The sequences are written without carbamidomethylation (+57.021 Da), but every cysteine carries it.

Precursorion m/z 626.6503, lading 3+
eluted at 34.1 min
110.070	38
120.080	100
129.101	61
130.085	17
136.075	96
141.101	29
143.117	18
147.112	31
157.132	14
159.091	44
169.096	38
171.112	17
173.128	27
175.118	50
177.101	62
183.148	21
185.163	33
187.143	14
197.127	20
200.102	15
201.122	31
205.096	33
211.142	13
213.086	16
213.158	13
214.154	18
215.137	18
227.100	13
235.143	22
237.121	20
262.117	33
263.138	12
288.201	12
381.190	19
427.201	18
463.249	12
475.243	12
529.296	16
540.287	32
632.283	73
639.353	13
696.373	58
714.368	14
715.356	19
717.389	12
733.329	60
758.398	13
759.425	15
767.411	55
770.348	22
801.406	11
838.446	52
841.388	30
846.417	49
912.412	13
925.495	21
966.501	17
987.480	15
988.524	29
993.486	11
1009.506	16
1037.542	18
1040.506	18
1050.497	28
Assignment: APLTEEEAAQAAGVLHDR - almost certain, 99%
PTMs: none | Share of listed intensity explained: 31% | Bonds covered: 11 of 17 | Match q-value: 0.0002 | Observed mass: 1876.929 Da | Order not fixed by the main ion series: A1-P2, L3-E7, H16-D17
Assignments:
ion	m/z
y(1)	175.118
y(3)	427.201
y(4)	540.287
y(5)	639.353
y(6)	696.373
y(7)	767.411
y(8)	838.446
y(9)	966.501
y(10)	1037.542
b(2)	169.096
b(7)	770.348
b(8)	841.388
y(9)-NH3^2	475.243
y(16)-H2O^2	846.417
a(2)	141.101
internal AAG	200.102
immonium H	110.070

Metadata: The sample: organism: human gut metagenome; material: feces (ex vivo cultured gut microbiota). The protease used was trypsin. MS instrument: Orbitrap Exploris 480 | fragmentation: HCD.